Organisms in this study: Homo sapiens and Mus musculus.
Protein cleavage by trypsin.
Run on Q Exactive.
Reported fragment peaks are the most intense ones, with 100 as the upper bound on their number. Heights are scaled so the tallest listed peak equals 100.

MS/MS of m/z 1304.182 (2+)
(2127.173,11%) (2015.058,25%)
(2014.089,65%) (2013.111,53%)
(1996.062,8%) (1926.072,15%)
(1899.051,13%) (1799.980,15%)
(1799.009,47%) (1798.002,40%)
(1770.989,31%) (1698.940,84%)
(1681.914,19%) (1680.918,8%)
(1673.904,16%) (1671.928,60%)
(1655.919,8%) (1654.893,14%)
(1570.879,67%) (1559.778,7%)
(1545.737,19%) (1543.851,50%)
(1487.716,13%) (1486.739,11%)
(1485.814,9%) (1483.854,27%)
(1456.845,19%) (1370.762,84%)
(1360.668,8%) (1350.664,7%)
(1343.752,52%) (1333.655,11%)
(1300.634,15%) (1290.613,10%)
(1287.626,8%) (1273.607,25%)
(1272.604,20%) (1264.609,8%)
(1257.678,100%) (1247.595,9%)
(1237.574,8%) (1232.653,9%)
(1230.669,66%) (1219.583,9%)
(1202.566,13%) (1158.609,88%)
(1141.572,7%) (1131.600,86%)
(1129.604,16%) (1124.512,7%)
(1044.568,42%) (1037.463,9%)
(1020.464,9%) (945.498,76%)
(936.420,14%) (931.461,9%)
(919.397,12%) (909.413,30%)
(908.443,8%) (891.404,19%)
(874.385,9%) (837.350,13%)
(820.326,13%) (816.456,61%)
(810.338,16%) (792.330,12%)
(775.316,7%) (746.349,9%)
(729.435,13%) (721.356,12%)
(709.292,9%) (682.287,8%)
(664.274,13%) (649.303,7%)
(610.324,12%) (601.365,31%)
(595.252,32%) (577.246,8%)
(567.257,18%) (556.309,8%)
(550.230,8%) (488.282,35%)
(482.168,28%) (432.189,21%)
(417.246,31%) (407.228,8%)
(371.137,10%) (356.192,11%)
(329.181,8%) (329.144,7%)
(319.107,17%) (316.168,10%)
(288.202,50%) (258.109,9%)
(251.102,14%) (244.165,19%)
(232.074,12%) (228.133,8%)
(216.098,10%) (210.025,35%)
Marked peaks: 288.202 y2 +IR | 417.246 y3 +E | 488.282 y4 +A | 601.365 y5 +L | 729.435 y6 +Q | 816.456 y7 +S | 945.498 y8 +E | 1044.568 y9 +V | 1131.600 y10 +S | 1230.669 y11 +V | 1343.752 y12 +I | 1456.845 y13 +L | 1543.851 y14 +S | 1671.928 y15 +Q | 1770.989 y16 +V | 1899.051 y17 +Q | 2013.111 y18 +N | 251.102 b2 +YS | 482.168 b4 +CQ | 595.252 b5 +L | 709.292 b6 +N | 837.350 b7 +Q | 936.420 b8 +V | 1264.609 b11 +QSL | 1654.893 y15-17 | 1996.062 y18-17 | 577.246 b5-18 | 820.326 b7-17 | 919.397 b8-17 | 1360.668 b12-17 | 567.257 a5 | 216.098 int QS | 228.133 int LN | 232.074 int CQ | 319.107 int SCQ | 329.181 int QSL | 356.192 int QLN | 432.189 int SCQL
Leading candidate: YSCQLNQVQSLIVSVESQLAEIR (99%)
Modifications: none
Theoretical neutral mass: 2606.3374 Da
Share of listed intensity explained: 46%
Backbone bonds with an ion: 19 of 22
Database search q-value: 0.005
Measured neutral mass: 2606.349 Da
Stretches of unproven order: Y1-S2, C3-Q4, I22-R23